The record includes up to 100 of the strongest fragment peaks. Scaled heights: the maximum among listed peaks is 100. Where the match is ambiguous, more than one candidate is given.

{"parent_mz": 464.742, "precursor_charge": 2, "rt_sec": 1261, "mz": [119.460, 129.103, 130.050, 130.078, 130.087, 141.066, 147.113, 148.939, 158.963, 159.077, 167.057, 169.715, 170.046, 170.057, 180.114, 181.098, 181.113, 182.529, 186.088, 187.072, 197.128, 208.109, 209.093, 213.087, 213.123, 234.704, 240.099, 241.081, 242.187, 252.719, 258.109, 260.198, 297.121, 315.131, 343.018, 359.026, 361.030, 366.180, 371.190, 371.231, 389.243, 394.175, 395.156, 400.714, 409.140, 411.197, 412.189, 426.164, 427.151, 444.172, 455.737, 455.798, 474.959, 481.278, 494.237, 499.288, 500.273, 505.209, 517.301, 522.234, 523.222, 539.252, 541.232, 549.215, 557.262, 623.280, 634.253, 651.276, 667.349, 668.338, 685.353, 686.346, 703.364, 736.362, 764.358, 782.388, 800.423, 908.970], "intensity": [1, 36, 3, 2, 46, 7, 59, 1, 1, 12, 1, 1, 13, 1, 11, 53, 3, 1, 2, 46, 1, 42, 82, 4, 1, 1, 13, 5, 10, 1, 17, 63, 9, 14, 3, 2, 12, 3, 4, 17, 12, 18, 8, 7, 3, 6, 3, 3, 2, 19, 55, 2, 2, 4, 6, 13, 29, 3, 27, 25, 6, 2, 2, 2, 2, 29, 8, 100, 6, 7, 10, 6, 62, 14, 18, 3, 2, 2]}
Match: QPGEQEIK
ID confidence: confident, 99%
Alternatives: none found
Modified residues: none; Elemental formula: C39H65N11O15; Backbone bonds with an ion: 6 of 7; Protein match: Protein-arginine deiminase type-1 (PADI1, Q9ULC6); Organism: Homo sapiens; Order not fixed by the main ion series: G3-E4
Identified fragments:
- b6-H2O, 651.276
- b2-NH3, 209.093
- y2, 260.198
- y6, 703.364
- y1, 147.113
- prec-H2O 2+, 455.737
- internal GE, 187.072
- y1-NH3, 130.087
- b2-H2O, 208.109
- y1-H2O, 129.103
- y4-NH3, 500.273
- y4, 517.301
- b5-H2O, 522.234
- internal GEQE, 444.172
- b7-H2O, 764.358
- b4-H2O, 394.175
- y3-H2O, 371.231
- internal EQ, 258.109
- internal GEQ, 315.131
- y4-H2O, 499.288
- internal EQ-H2O, 240.099
- y3, 389.243
- internal GE-CO, 159.077
- y6-H2O, 685.353
- y2-H2O, 242.187
- internal GEQ-H2O, 297.121
- b4-NH3, 395.156
- y7 2+, 400.714
- b5-NH3, 523.222
- y6-NH3, 686.346
- b4, 412.189
- internal PGEQE, 541.232
- y7, 800.423

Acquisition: The analysed material came from Homo sapiens. Digestion protease: trypsin. Fragmented by HCD.